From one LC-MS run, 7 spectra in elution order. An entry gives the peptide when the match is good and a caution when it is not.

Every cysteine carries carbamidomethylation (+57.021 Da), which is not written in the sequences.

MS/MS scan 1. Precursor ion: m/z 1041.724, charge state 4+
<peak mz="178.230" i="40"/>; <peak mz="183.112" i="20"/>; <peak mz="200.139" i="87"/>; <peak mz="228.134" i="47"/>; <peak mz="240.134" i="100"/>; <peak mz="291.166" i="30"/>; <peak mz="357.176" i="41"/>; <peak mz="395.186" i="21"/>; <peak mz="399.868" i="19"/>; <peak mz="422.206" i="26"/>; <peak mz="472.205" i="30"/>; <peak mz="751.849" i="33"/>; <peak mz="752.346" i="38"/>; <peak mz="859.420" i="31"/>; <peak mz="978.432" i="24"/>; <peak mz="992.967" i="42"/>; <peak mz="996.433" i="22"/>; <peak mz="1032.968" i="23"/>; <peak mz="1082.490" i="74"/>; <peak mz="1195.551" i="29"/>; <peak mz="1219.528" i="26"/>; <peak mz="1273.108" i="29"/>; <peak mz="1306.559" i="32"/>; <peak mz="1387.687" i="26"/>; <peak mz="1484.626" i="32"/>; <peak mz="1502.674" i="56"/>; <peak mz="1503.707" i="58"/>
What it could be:
  NIEKPTGTDPAGRDS[+79.9663]PIQSCQDLTPVSHSQSETQMGSK	25%
  NIEKPTGTDPAGRDSPIQSCQDLT[+79.9663]PVSHSQSETQMGSK	10%
  NIEKPTGT[+79.9663]DPAGRDSPIQSCQDLTPVSHSQSETQMGSK	5%
  NIEKPT[+79.9663]GTDPAGRDSPIQSCQDLTPVSHSQSETQMGSK	5%
Neutral mass: 4162.867 Da
Assignments (first sequence):
a2	200.139
y10	1082.490
y14	1502.674
b2	228.134
b3	357.176
y14 2+ isotope	752.346
y14 2+	751.849
y12	1306.559
int. PTGTD	472.205
y3	291.166
y23 2+	1273.108
y11	1219.528
y4	422.206
y9-NH3	978.432

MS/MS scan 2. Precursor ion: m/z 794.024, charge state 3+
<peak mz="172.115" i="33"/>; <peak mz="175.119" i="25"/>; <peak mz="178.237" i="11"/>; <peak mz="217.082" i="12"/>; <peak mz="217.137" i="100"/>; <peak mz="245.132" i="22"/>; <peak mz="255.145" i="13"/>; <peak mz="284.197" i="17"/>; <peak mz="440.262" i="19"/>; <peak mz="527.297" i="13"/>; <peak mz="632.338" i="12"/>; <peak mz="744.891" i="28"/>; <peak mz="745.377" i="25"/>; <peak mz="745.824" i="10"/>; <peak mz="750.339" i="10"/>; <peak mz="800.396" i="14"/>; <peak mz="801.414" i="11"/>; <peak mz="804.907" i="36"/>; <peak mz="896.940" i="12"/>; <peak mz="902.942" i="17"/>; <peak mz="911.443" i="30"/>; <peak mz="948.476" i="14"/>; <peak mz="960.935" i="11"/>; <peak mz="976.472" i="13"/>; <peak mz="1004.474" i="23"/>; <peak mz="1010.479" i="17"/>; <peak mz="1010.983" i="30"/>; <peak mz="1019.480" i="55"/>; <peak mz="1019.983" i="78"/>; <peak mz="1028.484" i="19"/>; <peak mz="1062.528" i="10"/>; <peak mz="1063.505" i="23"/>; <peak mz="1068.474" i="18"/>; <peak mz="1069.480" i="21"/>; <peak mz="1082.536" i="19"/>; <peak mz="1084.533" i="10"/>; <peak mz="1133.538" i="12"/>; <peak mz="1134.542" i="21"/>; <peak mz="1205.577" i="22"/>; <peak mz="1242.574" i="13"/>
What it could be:
  MISEGSS[+79.9663]PIRCPGQCLSPAPR	70%
  MISEGS[+79.9663]SPIRCPGQCLSPAPR	15%
Neutral mass: 2379.050 Da
Assignments (first sequence):
a2	217.137
y19-H3PO4 2+ isotope	1019.983
y19-H3PO4 2+	1019.480
y14 2+	804.907
y8-NH3	911.443
y1	175.119
b2	245.132
y10	1082.536
y4	440.262
y19 2+	1068.474
y11	1242.574
y2-NH3	255.145
y5	527.297
int. SE	217.082

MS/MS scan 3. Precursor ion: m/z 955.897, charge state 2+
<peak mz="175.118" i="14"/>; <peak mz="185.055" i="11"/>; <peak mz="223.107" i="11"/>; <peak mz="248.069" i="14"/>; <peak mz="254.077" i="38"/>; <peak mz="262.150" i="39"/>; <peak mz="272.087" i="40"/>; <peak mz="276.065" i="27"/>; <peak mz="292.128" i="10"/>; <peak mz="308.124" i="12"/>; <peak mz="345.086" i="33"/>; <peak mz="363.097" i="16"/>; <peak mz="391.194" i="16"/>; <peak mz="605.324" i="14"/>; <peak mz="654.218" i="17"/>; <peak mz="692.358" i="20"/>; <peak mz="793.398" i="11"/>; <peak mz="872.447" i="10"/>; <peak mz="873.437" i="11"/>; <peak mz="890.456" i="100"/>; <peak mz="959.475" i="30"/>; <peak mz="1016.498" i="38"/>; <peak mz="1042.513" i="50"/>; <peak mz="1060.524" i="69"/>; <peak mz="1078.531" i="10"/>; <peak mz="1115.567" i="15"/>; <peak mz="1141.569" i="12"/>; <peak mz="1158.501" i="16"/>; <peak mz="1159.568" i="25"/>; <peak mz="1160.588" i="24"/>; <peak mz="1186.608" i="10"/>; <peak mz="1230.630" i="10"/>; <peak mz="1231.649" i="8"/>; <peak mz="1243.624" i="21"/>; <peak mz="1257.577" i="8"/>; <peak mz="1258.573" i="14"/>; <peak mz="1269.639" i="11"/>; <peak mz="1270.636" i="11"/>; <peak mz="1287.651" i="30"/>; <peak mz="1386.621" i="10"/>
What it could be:
  DCSYGAVTS[+79.9663]PTSTLESR	98%
Mods: phosphorylation on S9 | Intensity explained: 59% | Bonds covered: 11 of 16 | Neutral mass: 1909.779 Da
Assignments:
y8	890.456
y10-H3PO4	1060.524
y2	262.150
b3-H2O	345.086
y9-H3PO4	959.475
y13-H3PO4	1287.651
b2	276.065
y6	692.358
b6	654.218
y10	1158.501
b3	363.097
y3	391.194
y1	175.118
y5	605.324
a2	248.069
int. SYG	308.124
y7	793.398
y8-NH3	873.437
y8-H2O	872.447
int. YGA	292.128
y12-H3PO4	1230.630
y11	1257.577

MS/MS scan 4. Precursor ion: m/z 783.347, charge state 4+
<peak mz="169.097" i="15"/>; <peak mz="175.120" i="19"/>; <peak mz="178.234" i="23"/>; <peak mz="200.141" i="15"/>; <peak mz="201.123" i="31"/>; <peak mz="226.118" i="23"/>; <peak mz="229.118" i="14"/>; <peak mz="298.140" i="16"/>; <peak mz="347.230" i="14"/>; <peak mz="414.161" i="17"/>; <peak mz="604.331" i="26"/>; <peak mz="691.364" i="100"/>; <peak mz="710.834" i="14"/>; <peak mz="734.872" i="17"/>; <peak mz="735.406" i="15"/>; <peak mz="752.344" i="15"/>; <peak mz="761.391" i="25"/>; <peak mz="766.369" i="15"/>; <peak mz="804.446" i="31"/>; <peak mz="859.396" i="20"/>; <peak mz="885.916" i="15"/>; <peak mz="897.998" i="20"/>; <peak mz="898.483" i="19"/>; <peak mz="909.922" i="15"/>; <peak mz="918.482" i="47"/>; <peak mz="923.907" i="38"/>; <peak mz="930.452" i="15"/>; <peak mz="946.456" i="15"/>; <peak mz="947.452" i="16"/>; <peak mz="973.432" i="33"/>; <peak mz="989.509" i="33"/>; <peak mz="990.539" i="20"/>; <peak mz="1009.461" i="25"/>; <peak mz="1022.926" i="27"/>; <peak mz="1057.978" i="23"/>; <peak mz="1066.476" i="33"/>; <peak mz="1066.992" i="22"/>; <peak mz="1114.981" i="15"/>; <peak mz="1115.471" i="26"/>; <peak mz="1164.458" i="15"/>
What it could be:
  VES[+79.9663]EES[+79.9663]GDEEGKKHGGGGIVANLSEQSLK	90%
Mods: phosphorylation on S3 and phosphorylation on S6 | Intensity explained: 35% | Bonds covered: 7 of 28 | Neutral mass: 3129.359 Da
Assignments:
y6	691.364
y8	918.482
y9	989.509
y7	804.446
a2	201.123
y5	604.331
b3-H3PO4	298.140
b22-H3PO4 2+	1114.981
y3	347.230
b2	229.118

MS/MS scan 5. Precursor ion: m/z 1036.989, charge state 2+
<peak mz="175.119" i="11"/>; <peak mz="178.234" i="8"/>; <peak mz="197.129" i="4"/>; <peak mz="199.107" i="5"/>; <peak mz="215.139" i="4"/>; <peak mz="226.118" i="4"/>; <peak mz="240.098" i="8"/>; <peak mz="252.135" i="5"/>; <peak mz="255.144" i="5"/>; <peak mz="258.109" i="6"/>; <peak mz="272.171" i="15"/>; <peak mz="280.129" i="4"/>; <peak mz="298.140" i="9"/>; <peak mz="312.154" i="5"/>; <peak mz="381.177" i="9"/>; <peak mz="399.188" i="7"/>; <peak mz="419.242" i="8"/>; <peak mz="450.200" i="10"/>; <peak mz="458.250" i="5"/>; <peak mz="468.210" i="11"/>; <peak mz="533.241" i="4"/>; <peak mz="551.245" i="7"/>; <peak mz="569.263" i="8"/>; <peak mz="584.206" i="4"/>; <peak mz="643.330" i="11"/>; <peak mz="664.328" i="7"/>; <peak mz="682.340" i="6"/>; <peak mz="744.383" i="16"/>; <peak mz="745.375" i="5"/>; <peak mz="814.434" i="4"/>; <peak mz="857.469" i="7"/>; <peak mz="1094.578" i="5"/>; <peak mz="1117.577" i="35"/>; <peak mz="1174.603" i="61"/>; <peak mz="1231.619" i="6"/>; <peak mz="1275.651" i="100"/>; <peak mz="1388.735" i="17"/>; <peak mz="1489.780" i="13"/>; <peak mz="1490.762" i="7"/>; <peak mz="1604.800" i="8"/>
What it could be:
  TS[+79.9663]SLDTITGPYLTGQWPR	45%
  TSS[+79.9663]LDTITGPYLTGQWPR	40%
  T[+79.9663]SSLDTITGPYLTGQWPR	15%
Neutral mass: 2071.963 Da
Assignments (first sequence):
y11	1275.651
y10	1174.603
y9	1117.577
y12	1388.735
y6	744.383
y2	272.171
y13	1489.780
y5	643.330
y1	175.119
y14	1604.800
y7	857.469
b12-H3PO4	1231.619
b3-H3PO4	258.109
y3	458.250
y2-NH3	255.144
int. TI-H2O	197.129
int. TI	215.139

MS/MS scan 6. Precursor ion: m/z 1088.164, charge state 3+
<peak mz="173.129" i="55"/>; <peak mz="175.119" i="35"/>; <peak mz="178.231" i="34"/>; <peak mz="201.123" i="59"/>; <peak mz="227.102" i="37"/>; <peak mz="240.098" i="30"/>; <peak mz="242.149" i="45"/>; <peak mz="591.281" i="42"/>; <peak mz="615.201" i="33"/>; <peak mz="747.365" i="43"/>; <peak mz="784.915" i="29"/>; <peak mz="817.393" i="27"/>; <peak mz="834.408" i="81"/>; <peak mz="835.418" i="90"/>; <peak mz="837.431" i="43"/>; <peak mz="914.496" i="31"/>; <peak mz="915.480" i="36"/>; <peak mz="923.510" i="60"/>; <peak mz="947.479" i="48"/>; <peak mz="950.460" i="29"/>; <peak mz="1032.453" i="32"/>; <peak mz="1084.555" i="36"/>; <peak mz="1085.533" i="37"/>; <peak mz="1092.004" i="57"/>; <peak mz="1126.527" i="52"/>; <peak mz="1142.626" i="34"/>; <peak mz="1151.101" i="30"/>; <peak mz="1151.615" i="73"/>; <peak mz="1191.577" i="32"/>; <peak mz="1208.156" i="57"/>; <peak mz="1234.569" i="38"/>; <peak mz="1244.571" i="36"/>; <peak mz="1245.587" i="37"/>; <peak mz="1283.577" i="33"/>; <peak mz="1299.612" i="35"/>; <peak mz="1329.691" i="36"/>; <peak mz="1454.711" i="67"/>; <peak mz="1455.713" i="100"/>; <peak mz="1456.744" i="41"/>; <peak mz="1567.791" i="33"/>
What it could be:
  SLLQS[+79.9663]EQQPSWTDDLPLCHLSGVGSASNR	40%
  SLLQSEQQPS[+79.9663]WTDDLPLCHLSGVGSASNR	30%
  SLLQSEQQPSWT[+79.9663]DDLPLCHLSGVGSASNR	15%
Neutral mass: 3261.470 Da
Assignments (first sequence):
y14 isotope	1455.713
y9	834.408
y14	1454.711
b2	201.123
a2	173.129
y21-NH3 2+	1126.527
y10	947.479
y8	747.365
y6	591.281
y11	1084.555
y12	1244.571
y1	175.119
y15	1567.791
y9-NH3	817.393

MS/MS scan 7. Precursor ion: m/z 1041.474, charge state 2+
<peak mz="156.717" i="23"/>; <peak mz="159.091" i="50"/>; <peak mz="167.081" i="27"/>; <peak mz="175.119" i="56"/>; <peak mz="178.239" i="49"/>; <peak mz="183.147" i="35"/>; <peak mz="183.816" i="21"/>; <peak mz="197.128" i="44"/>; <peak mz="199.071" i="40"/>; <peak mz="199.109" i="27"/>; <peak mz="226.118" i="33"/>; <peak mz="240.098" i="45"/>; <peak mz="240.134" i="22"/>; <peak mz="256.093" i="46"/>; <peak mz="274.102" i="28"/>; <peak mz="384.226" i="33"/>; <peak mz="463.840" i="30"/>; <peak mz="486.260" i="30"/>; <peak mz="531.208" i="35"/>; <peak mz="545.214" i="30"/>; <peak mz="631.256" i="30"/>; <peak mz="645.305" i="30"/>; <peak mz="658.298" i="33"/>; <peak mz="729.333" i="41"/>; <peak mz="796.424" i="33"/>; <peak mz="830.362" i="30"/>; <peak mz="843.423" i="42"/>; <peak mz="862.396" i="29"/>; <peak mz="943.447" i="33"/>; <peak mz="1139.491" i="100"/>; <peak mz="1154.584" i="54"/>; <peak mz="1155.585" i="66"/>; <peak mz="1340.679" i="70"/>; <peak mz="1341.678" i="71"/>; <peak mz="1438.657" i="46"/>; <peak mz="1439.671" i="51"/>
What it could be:
  EGSEQIWLPTCWLAS[+79.9663]PK	90%
Mods: phosphorylation on S15 | Intensity explained: 51% | Bonds covered: 5 of 16 | Neutral mass: 2080.933 Da
Assignments:
y9	1139.491
y11-H3PO4 isotope	1341.678
y11-H3PO4	1340.679
y11 isotope	1439.671
immonium W	159.091
b3-H2O	256.093
y11	1438.657
y7-H3PO4	843.423
int. PTCWLA	729.333
b5	531.208
int. PTCWL	658.298
b8	943.447
y4-H3PO4	384.226
b7	830.362
int. PTCW	545.214
b3	274.102

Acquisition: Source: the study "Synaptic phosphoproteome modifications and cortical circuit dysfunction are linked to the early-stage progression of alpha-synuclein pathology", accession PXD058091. Taxonomy: Mus musculus. Sample details: strain: C57; material: sensorimotor cortex homogenate; treatment: alpha-synuclein preformed fibrils; time: 3 months post-injection; extract: phosphopeptide enrichment (PolyMAC). Enzyme: trypsin. Precursors were fragmented using HCD; instrument: Orbitrap Fusion Lumos.